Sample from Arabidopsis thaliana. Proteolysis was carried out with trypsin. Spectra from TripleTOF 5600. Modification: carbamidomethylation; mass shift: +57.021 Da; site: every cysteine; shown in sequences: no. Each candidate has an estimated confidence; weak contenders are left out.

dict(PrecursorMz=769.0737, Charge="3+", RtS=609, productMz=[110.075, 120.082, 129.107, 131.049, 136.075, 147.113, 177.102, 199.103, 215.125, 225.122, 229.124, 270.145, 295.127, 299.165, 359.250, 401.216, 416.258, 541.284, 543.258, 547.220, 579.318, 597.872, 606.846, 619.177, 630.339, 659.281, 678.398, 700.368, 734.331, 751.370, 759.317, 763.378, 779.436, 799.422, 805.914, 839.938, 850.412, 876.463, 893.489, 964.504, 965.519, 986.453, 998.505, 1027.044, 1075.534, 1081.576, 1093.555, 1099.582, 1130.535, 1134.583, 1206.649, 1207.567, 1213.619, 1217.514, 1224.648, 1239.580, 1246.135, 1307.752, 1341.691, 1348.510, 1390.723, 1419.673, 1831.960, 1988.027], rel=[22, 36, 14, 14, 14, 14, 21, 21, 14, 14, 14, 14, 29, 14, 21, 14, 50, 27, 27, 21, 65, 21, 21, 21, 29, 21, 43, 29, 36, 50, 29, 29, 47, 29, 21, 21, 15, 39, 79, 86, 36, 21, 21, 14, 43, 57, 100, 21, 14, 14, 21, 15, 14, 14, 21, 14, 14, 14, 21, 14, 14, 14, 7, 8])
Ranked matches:
1. KNEQSIVGAATIEANTVYGALR: almost certain
Elemental formula: C99H165N29O34
Mass error: -3.5 ppm
Intensity explained: 55%
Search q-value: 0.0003
Organism: Arabidopsis thaliana
Measured neutral mass: 2304.199 Da
Order not shown by the fragments: K1-I6, G8-A10, A20-R22
Annotation:
y3	359.250
y4	416.258
y5	579.318
y6	678.398
y7	779.436
y8	893.489
y9	964.504
y10	1093.555
y11	1206.649
b6	700.368
b7	799.422
b10	998.505
b11	1099.582
b12 2+	606.846
b13	1341.691
y8-NH3	876.463
y10-H2O	1075.534
b11-H2O	1081.576
b11-H2O 2+	541.284
b16-NH3 2+	805.914
b19-NH3 2+	965.519
precursor-NH3 3+	763.378
int. VGAA	299.165
imm(Y)	136.075